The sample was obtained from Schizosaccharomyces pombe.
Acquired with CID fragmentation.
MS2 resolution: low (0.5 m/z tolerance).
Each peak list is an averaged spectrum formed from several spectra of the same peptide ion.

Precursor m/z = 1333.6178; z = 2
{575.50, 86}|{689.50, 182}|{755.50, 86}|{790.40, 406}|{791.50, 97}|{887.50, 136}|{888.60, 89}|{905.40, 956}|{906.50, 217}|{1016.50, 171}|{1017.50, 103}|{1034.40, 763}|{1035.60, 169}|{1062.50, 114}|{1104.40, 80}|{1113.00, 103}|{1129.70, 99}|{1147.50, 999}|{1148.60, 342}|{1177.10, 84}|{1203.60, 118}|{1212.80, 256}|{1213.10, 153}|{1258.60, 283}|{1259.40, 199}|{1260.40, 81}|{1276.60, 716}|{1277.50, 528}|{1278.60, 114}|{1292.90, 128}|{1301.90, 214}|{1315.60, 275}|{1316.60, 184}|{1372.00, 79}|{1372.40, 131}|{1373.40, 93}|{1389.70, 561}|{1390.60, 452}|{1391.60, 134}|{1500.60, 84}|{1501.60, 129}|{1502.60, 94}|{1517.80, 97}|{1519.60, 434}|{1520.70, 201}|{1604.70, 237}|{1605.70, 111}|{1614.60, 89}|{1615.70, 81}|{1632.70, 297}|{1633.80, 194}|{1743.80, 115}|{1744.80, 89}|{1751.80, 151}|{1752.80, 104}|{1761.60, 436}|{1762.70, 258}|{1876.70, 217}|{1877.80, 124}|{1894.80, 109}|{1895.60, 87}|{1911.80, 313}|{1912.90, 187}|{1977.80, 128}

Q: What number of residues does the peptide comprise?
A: A total of 23 residues.

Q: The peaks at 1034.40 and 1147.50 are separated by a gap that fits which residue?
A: The gap is 113.10, which matches leucine or isoleucine (L/I), residue mass 113.08.

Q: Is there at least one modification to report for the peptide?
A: Yes. On the peptide: carbamidomethylation on C8 and oxidation on M9.

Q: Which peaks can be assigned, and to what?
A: y7 790.40 | y8 +D 905.40 | y9 +E 1034.40 | y10 +L 1147.50 | y11 +E 1276.60 | y12 +L 1389.70 | y13 +Q 1517.80 | y14 +S 1604.70 | y15 +M[+15.9949] 1751.80 | y16 +C[+57.0215] 1911.80 | y19²⁺ +LAE 1113.00 | y20²⁺ +Q 1177.10 | y21²⁺ +A 1212.80 | b9 1062.50 | b13 1519.60 | b14 +L 1632.70 | b15 +E 1761.60 | b16 +D 1876.70 | b17 +T 1977.80 | y9-H2O 1016.50 | y16-NH3 1894.80 | y21-H2O²⁺ 1203.60 | b13-H2O 1501.60 | b14-H2O 1614.60 | b15-H2O 1743.80 | y7 13C 791.50 | y8 13C 906.50 | y9-H2O 13C 1017.50 | y9 13C 1035.60 | y10 13C 1148.60 | b13 13C 1520.70 | y14 13C 1605.70 | b14 13C 1633.80 | b15-H2O 13C 1744.80 | y15 13C 1752.80 | b15 13C 1762.70 | b16 13C 1877.80 | y16 13C 1912.90

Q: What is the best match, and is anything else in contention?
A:
* IEAQLAEC[+57.0215]M[+15.9949]SQLELEDTNTDALR [99%]

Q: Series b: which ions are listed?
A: b9, b13, b14, b15, b16 and b17.

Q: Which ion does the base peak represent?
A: m/z: 1147.50 | Ion: y10 | Description: the last 10 residues (LEDTNTDALR), charge 1+

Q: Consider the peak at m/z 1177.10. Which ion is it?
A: You are looking at y20²⁺ at m/z 1177.10, which corresponds to the last 20 residues (QLAECMSQLELEDTNTDALR), charge 2+.

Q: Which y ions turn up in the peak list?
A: y7, y8, y9, y10, y11, y12, y13, y14, y15, y16, y19, y20 and y21.